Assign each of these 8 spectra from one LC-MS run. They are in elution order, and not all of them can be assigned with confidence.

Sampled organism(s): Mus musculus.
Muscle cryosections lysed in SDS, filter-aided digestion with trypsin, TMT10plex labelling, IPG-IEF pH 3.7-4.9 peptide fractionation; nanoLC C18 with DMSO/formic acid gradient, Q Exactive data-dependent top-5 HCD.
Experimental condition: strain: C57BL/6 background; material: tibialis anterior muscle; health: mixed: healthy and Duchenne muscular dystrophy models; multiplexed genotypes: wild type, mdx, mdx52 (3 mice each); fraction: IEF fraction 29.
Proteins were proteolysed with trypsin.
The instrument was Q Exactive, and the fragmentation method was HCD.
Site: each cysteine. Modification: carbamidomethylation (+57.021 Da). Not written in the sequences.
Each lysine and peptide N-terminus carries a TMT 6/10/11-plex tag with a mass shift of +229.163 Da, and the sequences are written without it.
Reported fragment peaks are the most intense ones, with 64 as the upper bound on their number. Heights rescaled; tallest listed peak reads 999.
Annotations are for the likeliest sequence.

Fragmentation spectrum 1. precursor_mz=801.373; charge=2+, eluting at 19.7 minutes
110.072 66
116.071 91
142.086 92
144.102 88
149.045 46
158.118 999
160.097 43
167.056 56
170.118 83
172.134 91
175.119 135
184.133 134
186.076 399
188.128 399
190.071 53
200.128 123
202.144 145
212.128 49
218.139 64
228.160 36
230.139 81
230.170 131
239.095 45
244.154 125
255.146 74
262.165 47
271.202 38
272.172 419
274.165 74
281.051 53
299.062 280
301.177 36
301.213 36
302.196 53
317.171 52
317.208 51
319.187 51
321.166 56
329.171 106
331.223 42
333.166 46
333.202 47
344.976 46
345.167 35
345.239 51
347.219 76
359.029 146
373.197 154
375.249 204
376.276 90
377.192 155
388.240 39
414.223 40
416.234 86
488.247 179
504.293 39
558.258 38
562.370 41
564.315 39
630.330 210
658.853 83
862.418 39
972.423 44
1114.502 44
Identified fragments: y1+ +R 175.119, y2+ +P 272.172, y4+ +SE 488.247, y8+ 972.423, b2+ +GE 416.234, b4+ +VD 630.330, b6+ +MT 862.418, b8+ +HD 1114.502, y2-NH3+ 255.146, a2+ 388.240, H immonium 110.072, intact tag 230.170
Possible sequences: {"GEVDMTHDSEPR": "favoured, 65%"}

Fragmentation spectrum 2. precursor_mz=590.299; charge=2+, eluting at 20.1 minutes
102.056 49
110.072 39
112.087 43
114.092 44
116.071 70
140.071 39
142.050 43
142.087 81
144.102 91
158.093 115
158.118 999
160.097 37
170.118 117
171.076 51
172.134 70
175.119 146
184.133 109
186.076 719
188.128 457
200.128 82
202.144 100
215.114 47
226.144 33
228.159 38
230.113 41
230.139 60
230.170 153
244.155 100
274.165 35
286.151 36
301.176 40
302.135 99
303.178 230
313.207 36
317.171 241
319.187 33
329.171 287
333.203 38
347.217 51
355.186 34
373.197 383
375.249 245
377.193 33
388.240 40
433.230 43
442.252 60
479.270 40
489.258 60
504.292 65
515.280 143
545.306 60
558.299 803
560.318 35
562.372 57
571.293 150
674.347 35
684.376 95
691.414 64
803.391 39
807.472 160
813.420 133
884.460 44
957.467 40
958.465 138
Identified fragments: y1+ +R 175.119, y3+ +AG 303.178, y5+ +LE 545.306, y6+ +E 674.347, y7+ +E 803.391, y1-NH3+ 158.093, y2-NH3+ 215.114, y3-NH3+ 286.151, b2-CH4SO+ 442.252, b3-CH4SO+ 571.293, b4-CH4SO+ 684.376, b5-CH4SO+ 813.420, b6-CH4SO+ 884.460, prec-CH4SO++ 558.299, E immonium 102.056, R-NH3 immonium 112.087, intact tag 230.170
Possible sequences: {"M(ox)EELEAGR": "probable, 85%"}
Explained intensity: 28% | Backbone bonds with an ion: 5 of 7 | Order not shown by the fragments: L4-E5, A6-G7

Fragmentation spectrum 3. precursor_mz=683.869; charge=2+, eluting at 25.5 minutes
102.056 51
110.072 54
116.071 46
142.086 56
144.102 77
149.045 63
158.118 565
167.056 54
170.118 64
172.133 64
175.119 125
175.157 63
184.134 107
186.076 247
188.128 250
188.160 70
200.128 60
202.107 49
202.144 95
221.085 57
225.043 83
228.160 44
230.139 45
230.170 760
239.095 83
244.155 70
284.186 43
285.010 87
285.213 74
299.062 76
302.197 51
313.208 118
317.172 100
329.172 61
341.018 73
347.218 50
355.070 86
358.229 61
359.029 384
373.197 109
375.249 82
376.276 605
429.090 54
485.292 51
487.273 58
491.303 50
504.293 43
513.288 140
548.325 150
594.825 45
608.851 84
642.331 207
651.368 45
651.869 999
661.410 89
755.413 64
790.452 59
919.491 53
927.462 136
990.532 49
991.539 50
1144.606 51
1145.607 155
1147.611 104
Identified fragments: y1+ +K 376.276, y2+ +D 491.303, y3+ +G 548.325, y4+ +I 661.410, y5+ +E 790.452, y6+ +E 919.491, y7+ +A 990.532, b3-CH4SO+ 513.288, b4-CH4SO+ 642.331, b5-CH4SO+ 755.413, b7-CH4SO+ 927.462, prec-CH4SO++ 651.869, E immonium 102.056, intact tag 230.170, y7+ iso1 991.539
Possible sequences: {"M(ox)AEEIGDK": "probable, 90%"}
Explained intensity: 43% | Backbone bonds with an ion: 7 of 7 | Order not shown by the fragments: none

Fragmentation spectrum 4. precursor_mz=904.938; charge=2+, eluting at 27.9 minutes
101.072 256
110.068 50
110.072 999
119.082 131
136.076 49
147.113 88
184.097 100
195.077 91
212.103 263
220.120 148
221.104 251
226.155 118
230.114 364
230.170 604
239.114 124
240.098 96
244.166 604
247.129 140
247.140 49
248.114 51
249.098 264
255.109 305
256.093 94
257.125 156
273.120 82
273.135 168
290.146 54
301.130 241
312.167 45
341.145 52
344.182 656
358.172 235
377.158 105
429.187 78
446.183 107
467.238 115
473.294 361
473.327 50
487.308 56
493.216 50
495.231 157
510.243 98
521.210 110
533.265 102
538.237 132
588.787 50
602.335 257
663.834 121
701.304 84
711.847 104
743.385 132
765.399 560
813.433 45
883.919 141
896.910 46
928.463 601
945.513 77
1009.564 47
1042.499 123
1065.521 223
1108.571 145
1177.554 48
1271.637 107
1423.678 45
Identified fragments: none
Possible sequences: no reliable match

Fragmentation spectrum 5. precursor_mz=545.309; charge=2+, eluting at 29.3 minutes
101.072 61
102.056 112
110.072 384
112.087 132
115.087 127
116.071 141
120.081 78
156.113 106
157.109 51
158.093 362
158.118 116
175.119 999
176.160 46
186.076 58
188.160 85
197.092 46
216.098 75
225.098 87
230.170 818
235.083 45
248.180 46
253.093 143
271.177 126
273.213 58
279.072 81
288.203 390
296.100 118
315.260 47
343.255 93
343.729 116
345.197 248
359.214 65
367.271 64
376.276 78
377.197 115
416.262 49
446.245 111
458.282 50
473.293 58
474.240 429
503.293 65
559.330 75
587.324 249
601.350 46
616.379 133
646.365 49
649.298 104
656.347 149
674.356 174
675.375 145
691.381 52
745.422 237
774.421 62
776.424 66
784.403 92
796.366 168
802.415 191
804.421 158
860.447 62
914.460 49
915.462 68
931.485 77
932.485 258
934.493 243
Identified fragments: y1+ +R 175.119, y2+ +L 288.203, y3+ +Q 416.262, y4+ +S 503.293, y5+ +I 616.379, y6+ +E 745.422, b1+ +D 345.197, b2+ +E 474.240, b3+ +I 587.324, b4+ +S 674.356, b5+ +Q 802.415, y1-H2O+ 157.109, y1-NH3+ 158.093, y2-NH3+ 271.177, b4-H2O+ 656.347, b5-H2O+ 784.403, a2+ 446.245, a3+ 559.330, a4+ 646.365, a5+ 774.421, internal SQ 216.098, Q immonium 101.072, E immonium 102.056, R-NH3 immonium 112.087, intact tag 230.170
Possible sequences: {"DEISQLR": "probable, 90%"}
Explained intensity: 58% | Backbone bonds with an ion: 6 of 6 | Order not shown by the fragments: none

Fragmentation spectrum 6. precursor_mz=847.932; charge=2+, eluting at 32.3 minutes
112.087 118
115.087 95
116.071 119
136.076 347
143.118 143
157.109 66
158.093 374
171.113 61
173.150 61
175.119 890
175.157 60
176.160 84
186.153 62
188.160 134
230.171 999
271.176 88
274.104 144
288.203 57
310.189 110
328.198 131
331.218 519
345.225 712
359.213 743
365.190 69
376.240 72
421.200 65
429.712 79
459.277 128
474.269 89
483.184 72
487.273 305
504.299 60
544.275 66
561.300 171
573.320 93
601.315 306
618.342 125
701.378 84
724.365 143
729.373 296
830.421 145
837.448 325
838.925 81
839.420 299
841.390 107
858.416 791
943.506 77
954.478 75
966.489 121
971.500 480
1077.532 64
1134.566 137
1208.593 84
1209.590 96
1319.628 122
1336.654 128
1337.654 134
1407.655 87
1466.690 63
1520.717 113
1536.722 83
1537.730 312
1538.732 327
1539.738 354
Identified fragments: y1+ +R 175.119, y2+ +L 288.203, y3+ +G 345.225, y4+ +E 474.269, y5+ +S 561.300, y6+ +Y 724.365, y7+ +L 837.448, y8+ +E 966.489, y10+ +NQ 1208.593, y11+ +Q 1336.654, b1+ +E 359.213, b2+ +Q 487.273, b3+ +N 601.315, b4+ +Q 729.373, b5+ +E 858.416, b6+ +L 971.500, b7+ +Y 1134.566, b10+ +SEG 1407.655, y1-H2O+ 157.109, y1-NH3+ 158.093, y2-NH3+ 271.176, y3-NH3+ 328.198, y5-NH3+ 544.275, y9-NH3+ 1077.532, y11-NH3+ 1319.628, b5-NH3+ 841.390, b6-NH3+ 954.478, a1+ 331.218, a2+ 459.277, a3+ 573.320, a4+ 701.378, a5+ 830.421, a6+ 943.506, prec-H2O++ 838.925, prec-NH3++ 839.420, internal GL-CO 143.118, internal GL 171.113, internal SEG 274.104, R-NH3 immonium 112.087, Y immonium 136.076, intact tag 230.171, y10+ iso1 1209.590, y11+ iso1 1337.654
Possible sequences: {"EQNQELYSEGLR": "secure, 99%"}
Explained intensity: 81% | Backbone bonds with an ion: 11 of 11 | Order not shown by the fragments: none

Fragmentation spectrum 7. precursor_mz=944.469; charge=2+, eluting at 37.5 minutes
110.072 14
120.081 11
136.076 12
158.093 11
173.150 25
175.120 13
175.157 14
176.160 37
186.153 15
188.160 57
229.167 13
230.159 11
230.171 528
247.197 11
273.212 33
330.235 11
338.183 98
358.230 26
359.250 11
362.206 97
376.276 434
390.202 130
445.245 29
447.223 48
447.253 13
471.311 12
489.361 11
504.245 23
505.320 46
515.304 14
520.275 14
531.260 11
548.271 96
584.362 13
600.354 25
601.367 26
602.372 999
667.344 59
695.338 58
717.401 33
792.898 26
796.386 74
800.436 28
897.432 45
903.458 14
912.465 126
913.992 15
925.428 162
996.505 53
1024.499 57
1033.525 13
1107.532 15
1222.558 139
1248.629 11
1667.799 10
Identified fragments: y1+ +K 376.276, y2+ +E 505.320, y3+ +P 602.372, y4+ +D 717.401, b1+ +C 390.202, b2+ +G 447.223, b3+ +T 548.271, b4+ +F 695.338, b5+ +T 796.386, b6+ +E 925.428, b7+ +V 1024.499, y1-NH3+ 359.250, y3-H2O+ 584.362, y5-CH4SO+ 800.436, b8-CH4SO+ 1107.532, b9-CH4SO+ 1222.558, a1+ 362.206, a3+ 520.275, a4+ 667.344, a6+ 897.432, a7+ 996.505, prec-CH4SO++ 912.465, F immonium 120.081, intact tag 230.171
Possible sequences: {"CGTFTEVM(ox)DPEK": "secure, 99%"}
Explained intensity: 83% | Backbone bonds with an ion: 11 of 11 | Order not shown by the fragments: none

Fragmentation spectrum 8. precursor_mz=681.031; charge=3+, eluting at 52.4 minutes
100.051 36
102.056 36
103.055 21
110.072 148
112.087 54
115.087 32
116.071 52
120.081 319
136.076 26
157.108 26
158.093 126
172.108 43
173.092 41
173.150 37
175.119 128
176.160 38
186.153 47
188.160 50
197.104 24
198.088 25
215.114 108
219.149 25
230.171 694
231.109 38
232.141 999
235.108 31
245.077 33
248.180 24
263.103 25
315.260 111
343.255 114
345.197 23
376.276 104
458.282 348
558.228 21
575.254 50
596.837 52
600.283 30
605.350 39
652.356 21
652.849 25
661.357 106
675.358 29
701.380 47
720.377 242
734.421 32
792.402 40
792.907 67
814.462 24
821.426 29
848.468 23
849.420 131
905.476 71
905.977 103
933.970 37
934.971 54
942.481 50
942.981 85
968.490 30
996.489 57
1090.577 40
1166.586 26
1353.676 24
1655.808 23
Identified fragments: none
Possible sequences: no peptide assigned